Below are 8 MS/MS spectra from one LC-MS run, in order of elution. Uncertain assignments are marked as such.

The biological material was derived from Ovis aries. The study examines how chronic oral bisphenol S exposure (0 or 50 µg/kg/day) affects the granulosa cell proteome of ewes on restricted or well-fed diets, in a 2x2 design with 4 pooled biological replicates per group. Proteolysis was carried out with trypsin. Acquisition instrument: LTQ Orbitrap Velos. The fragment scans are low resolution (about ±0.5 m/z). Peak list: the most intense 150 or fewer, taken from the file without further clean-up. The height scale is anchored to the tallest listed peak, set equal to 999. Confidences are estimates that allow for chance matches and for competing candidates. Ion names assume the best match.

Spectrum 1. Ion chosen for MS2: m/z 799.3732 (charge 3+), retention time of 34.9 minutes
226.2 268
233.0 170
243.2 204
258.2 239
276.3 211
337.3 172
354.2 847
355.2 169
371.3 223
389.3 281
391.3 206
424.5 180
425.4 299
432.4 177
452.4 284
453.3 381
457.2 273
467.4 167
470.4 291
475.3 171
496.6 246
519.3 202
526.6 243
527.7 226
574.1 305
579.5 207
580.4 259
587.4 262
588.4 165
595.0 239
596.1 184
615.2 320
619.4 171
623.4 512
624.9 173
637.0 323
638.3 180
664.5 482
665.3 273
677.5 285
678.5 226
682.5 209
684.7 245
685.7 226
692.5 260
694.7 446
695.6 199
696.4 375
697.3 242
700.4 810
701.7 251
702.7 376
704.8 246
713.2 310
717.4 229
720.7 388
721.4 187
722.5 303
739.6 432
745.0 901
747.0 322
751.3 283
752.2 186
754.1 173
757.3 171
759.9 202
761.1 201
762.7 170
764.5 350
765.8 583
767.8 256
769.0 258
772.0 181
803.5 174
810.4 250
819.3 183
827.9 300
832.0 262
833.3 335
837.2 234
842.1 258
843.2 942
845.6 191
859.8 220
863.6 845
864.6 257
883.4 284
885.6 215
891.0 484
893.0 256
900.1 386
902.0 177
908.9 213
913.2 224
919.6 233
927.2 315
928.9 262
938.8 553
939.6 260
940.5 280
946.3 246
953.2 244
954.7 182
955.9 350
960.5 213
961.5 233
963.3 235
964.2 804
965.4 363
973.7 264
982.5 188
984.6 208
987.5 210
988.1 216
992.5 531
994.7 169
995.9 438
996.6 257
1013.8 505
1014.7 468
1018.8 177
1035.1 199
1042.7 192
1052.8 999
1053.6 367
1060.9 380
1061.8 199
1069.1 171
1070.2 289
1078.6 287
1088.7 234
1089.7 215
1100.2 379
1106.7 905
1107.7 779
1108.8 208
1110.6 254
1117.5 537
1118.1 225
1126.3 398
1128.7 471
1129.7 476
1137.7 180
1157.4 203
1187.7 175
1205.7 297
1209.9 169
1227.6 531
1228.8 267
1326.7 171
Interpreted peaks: -
Matches: no peptide assigned

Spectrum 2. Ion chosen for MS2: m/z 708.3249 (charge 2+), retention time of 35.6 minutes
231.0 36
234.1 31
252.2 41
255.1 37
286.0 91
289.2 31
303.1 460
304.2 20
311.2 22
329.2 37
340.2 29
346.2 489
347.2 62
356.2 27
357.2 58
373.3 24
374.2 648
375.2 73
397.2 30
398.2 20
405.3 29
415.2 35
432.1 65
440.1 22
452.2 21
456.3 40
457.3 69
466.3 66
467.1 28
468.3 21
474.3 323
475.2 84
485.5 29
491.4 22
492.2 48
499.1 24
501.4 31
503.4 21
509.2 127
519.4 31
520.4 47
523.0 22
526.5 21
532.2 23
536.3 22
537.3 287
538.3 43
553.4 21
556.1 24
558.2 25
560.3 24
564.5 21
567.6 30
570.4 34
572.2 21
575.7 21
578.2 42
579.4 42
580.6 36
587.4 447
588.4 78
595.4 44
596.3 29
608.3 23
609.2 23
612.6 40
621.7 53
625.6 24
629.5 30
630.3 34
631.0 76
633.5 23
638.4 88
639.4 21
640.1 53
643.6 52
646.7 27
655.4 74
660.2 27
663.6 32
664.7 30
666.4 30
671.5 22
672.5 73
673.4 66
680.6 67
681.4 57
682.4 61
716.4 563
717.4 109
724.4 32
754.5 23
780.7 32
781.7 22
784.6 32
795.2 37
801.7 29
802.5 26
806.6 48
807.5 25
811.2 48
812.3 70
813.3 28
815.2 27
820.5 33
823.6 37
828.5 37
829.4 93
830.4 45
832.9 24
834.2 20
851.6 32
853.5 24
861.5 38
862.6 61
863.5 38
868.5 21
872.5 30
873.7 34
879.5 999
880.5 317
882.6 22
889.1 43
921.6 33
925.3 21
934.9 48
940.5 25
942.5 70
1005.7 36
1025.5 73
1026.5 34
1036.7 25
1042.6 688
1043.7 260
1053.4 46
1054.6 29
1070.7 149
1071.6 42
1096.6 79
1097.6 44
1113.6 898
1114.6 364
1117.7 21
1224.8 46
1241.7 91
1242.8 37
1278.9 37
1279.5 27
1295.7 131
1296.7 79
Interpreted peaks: 289.2 [y2+], 303.1 [b2+], 329.2 [y3-NH3+], 346.2 [y3+ or a3+], 356.2 [b3-H2O+], 357.2 [b3-NH3+], 374.2 [b3+], 375.2 [b3+ 13C], 456.3 [y4-H2O+], 474.3 [y4+], 475.2 [y4+ 13C], 509.2 [a4+], 537.3 [b4+], 538.3 [b4+ 13C], 570.4 [y5-NH3+], 587.4 [y5+], 588.4 [y5+ 13C], 716.4 [y6+], 717.4 [y6+ 13C], 829.4 [b6+], 830.4 [b6+ 13C], 861.5 [y7-H2O+], 879.5 [y7+], 880.5 [y7+ 13C], 942.5 [b7+], 1025.5 [y8-NH3+], 1026.5 [y8-NH3+ 13C], 1042.6 [y8+], 1043.7 [y8+ 13C], 1070.7 [b8+], 1071.6 [b8+ 13C], 1113.6 [y9+], 1114.6 [y9+ 13C], 1241.7 [y10+], 1242.8 [y10+ 13C]
Matches: {"C(pam)QAYYELQGNR": "high"}

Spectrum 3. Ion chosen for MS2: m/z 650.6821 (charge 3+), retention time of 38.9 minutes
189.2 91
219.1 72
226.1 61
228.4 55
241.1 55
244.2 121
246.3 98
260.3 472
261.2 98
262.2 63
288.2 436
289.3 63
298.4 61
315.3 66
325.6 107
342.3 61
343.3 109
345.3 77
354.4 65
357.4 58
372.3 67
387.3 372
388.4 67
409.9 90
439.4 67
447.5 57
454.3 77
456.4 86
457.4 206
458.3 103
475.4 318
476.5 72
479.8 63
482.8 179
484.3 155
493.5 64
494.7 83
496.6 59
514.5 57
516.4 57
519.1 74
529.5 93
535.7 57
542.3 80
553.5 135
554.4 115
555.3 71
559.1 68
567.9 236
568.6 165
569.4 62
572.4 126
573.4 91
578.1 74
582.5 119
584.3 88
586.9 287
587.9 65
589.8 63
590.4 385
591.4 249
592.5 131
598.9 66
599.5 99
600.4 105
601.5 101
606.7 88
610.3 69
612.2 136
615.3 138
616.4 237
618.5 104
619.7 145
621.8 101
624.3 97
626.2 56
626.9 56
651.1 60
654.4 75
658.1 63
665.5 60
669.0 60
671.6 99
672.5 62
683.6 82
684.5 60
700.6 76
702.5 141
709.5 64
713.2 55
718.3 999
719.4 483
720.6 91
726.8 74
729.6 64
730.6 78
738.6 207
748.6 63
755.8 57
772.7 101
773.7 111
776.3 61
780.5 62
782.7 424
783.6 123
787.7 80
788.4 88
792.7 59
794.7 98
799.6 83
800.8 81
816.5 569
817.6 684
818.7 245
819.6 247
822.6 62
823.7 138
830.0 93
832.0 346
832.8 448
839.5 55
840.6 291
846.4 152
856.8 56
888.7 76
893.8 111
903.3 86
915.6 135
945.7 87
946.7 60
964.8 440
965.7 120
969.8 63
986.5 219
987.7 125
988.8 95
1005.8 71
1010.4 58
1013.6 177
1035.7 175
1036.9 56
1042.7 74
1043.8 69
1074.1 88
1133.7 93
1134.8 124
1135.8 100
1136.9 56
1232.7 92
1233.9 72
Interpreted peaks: 246.3 [y2+], 260.3 [a2+], 288.2 [b2+], 387.3 [b3+], 388.4 [b3+ 13C], 457.4 [y4-H2O+], 475.4 [y4+], 476.5 [y4+ 13C], 482.8 [y8++], 516.4 [b4+], 572.4 [y5-H2O+], 590.4 [y5+], 718.3 [y6+ or y13++], 738.6 [b13++], 782.7 [y14++], 799.6 [y7-H2O+ or b7-NH3+], 816.5 [b7+], 817.6 [y7+], 818.7 [y7+ 13C], 832.0 [y15++], 888.7 [y16++], 915.6 [b8+], 964.8 [y8+], 965.7 [y8+ 13C], 986.5 [b9+], 987.7 [b9+ 13C], 1035.7 [y9+], 1133.7 [b10+], 1134.8 [y10+], 1135.8 [y10+ 13C], 1232.7 [b11+], 1233.9 [b11+ 13C]
Matches: {"C(pam)LVEKGDVAFVKDQTVK": "high"}

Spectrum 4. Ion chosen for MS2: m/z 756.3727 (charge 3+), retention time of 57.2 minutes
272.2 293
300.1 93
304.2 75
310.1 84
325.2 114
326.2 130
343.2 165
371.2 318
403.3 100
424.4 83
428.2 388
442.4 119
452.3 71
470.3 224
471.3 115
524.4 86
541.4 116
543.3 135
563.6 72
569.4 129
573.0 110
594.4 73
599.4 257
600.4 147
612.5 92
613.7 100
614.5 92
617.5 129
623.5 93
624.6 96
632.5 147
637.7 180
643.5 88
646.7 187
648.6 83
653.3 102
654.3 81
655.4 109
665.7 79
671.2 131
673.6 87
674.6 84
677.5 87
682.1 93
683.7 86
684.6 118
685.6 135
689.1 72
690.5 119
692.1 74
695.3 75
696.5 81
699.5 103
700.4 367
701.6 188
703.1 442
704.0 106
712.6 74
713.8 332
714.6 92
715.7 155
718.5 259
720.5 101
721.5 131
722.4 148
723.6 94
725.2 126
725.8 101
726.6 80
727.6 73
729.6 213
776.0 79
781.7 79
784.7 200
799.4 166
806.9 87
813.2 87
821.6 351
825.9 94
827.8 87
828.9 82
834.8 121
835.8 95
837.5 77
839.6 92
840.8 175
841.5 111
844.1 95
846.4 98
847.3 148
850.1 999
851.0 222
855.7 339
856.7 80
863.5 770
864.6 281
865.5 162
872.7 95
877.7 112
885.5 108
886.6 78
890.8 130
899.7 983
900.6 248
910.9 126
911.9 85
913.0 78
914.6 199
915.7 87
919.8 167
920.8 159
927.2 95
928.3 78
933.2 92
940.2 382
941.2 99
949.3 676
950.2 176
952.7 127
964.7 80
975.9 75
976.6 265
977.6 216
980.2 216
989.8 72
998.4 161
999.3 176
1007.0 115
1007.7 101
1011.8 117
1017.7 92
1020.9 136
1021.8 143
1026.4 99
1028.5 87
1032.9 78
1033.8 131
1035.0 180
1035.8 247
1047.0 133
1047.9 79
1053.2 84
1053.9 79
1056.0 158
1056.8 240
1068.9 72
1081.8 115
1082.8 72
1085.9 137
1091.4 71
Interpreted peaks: -
Matches: no confident match

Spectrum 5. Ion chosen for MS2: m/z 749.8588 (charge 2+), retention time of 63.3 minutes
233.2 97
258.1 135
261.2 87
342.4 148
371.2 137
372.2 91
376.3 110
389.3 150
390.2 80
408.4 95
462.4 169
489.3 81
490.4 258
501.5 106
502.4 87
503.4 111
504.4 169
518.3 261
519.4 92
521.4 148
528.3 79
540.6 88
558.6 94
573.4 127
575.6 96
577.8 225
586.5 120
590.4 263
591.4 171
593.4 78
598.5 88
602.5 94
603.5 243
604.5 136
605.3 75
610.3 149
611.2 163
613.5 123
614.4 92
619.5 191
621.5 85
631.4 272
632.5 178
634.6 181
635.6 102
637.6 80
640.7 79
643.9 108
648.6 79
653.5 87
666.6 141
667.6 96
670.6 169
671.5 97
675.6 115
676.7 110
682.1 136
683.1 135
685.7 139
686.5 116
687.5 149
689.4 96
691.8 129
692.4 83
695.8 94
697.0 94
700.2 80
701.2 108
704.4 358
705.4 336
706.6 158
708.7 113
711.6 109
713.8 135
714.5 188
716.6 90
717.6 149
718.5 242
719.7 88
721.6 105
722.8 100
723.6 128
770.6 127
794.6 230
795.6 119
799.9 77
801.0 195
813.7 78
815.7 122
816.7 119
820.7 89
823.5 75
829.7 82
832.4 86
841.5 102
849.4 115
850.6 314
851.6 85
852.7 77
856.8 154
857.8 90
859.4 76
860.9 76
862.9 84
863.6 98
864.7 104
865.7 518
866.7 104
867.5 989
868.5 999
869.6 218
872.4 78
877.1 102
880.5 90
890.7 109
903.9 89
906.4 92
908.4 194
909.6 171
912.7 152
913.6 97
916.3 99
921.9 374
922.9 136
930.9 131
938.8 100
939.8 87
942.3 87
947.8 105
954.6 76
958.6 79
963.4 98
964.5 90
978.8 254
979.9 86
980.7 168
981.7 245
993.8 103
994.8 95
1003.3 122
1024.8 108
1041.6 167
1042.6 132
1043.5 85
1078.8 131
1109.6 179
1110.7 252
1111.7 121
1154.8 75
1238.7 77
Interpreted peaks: 233.2 [a2+], 261.2 [b2+], 371.2 [y3-H2O+ or b3-H2O+], 389.3 [y3+ or b3+], 503.4 [y4+], 518.3 [b4+], 519.4 [b4+ 13C], 573.4 [y5-NH3+], 590.4 [y5+], 603.5 [a5+], 613.5 [b5-H2O+], 631.4 [b5+], 704.4 [y6+], 867.5 [y7+], 1109.6 [y9+ or b9+]
Matches: {"FLQEIYNSNNQK via the M+1 peak": "very low", "FLQEIYNSNN(deam)QK": "very low", "FLQEIYNSNNQ(deam)K": "very low", "FLQEIYNSN(deam)NQK": "very low"}

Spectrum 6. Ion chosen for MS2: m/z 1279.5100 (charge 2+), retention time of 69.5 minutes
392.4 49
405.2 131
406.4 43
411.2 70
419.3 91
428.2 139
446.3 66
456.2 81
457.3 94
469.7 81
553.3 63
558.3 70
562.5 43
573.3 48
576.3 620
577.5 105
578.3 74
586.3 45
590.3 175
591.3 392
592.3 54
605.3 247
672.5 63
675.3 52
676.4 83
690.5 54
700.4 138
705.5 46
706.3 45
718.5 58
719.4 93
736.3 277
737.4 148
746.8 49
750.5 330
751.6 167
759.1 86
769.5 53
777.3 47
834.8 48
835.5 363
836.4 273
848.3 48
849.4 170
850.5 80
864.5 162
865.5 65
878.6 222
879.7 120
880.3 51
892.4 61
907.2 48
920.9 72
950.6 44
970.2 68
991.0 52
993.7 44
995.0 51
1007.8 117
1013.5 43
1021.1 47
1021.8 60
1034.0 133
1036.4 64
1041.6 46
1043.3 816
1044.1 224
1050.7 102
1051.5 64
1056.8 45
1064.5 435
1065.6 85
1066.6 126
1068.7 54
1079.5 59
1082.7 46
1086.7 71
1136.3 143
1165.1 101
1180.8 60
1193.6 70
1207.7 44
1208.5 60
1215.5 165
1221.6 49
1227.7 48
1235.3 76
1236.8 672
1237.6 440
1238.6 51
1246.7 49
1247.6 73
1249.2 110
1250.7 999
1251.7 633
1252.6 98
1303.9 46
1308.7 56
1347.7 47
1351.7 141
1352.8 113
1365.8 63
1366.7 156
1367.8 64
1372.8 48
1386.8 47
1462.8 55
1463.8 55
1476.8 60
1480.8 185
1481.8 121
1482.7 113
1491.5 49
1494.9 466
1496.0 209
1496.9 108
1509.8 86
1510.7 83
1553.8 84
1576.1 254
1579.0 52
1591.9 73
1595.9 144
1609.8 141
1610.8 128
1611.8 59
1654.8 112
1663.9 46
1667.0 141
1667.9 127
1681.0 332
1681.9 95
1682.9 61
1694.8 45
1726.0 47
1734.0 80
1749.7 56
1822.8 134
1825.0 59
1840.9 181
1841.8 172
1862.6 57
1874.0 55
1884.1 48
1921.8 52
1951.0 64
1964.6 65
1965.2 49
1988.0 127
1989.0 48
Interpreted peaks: 392.4 [y3+], 446.3 [a4+], 456.2 [b4-H2O+], 553.3 [b5-H2O+], 576.3 [y5+], 577.5 [y5+ 13C], 690.5 [a6+], 700.4 [b6-H2O+], 719.4 [y6-NH3+], 736.3 [y6+], 737.4 [y6+ 13C], 864.5 [y7+], 865.5 [y7+ 13C], 878.6 [b7+], 879.7 [b7+ 13C], 1007.8 [y8+], 1043.3 [y17++], 1064.5 [b9+ or y9+], 1136.3 [y18++], 1193.6 [b10+], 1250.7 [y10+], 1251.7 [y10+ 13C], 1308.7 [b11+], 1347.7 [y11-H2O+], 1365.8 [y11+], 1494.9 [y12+], 1496.0 [y12+ 13C], 1591.9 [y13-H2O+], 1609.8 [y13+], 1610.8 [y13+ 13C], 1681.0 [y14+], 1681.9 [y14+ 13C], 1694.8 [b14+], 1822.8 [b15+], 1840.9 [y15+], 1841.8 [y15+ 13C], 1988.0 [y16+], 1989.0 [y16+ 13C]
Matches: {"ETGWPFC(cam)ADEDWGE(me)KC(cam)PSGC(cam)R": "low", "ETGWPFC(cam)ADE(me)DWGEKC(cam)PSGC(cam)R": "very low", "ETGWPFC(cam)ADEDWGEK(me)C(cam)PSGC(cam)R": "very low", "ETGWPFC(cam)ADED(me)WGEKC(cam)PSGC(cam)R": "very low"}
These differ only in where the modification sits.

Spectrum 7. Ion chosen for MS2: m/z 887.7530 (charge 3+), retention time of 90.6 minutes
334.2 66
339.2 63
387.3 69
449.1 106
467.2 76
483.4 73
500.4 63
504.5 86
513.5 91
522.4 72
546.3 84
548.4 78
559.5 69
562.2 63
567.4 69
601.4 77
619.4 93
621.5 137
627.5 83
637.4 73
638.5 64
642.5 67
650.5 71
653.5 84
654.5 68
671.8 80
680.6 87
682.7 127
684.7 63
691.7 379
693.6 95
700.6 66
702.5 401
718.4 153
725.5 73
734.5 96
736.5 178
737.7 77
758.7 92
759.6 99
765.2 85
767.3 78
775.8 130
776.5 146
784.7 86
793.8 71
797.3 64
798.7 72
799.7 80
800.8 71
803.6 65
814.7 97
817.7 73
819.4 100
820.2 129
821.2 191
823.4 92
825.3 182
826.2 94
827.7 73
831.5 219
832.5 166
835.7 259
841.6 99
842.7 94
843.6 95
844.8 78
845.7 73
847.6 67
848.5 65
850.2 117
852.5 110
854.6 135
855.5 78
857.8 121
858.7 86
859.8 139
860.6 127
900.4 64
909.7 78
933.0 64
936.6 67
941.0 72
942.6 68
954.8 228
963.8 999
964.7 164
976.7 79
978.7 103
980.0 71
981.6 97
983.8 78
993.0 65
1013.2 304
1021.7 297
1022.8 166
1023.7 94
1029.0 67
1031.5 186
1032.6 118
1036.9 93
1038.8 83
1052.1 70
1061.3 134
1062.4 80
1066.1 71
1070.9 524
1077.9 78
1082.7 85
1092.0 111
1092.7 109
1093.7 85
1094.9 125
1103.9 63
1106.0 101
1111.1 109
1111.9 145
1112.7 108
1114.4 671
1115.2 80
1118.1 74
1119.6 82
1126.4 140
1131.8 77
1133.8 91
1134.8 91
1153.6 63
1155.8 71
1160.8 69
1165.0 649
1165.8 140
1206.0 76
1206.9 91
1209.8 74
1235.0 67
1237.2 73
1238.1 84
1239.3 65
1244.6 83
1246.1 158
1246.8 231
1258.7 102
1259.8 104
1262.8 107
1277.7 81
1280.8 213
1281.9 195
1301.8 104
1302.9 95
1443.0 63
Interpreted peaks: 504.5 [b5-H2O+], 522.4 [b5+], 619.4 [b6-H2O+], 621.5 [y5+], 637.4 [b6+], 691.7 [y12++], 734.5 [y6+], 736.5 [b7+], 737.7 [b7+ 13C], 765.2 [y13++], 817.7 [y7-H2O+], 835.7 [y7+], 850.2 [b15++], 963.8 [y8+ or y16++], 1013.2 [y17++], 1070.9 [y18++], 1114.4 [y19++], 1133.8 [b10+], 1165.0 [y20++], 1280.8 [b11+], 1281.9 [b11+ 13C]
Matches: {"GIYTSDVFDLFPGTYQTLEM(ox)TPK plus a sodium ion in place of a proton (+21.982 Da), site not determined": "moderate", "GIYTSDVFDLFP(ox)GTYQTLEMTPK + a sodium ion in place of a proton (+21.982 Da) (site open)": "very low"}
These differ only in where the modification sits.

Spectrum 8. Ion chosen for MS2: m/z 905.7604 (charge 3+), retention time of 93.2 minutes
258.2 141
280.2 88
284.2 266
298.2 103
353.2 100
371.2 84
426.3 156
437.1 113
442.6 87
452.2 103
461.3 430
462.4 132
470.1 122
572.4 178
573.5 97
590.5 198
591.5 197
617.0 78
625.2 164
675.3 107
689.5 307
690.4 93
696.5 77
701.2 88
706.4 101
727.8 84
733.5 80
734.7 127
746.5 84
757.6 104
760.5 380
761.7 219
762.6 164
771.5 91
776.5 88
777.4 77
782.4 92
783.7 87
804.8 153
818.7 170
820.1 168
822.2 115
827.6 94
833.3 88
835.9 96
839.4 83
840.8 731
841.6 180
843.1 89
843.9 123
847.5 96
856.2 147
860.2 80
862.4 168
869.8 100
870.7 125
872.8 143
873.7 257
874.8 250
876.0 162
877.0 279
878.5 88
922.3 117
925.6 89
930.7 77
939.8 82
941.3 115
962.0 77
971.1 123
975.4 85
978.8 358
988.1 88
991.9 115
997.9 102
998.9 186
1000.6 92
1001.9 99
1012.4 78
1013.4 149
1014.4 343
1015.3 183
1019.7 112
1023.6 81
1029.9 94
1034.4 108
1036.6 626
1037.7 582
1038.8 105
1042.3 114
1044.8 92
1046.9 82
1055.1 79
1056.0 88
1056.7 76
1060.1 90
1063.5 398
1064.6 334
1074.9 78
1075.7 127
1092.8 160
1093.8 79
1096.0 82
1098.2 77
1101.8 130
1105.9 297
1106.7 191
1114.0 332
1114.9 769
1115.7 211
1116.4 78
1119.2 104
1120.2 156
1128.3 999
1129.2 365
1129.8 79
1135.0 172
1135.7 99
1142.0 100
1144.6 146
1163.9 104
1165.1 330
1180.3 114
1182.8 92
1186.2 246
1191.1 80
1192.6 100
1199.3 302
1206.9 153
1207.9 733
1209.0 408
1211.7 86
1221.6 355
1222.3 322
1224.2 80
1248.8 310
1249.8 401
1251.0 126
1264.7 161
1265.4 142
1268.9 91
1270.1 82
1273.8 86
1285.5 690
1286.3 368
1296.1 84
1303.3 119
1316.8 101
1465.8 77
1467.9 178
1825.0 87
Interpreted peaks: -
Matches: no peptide assigned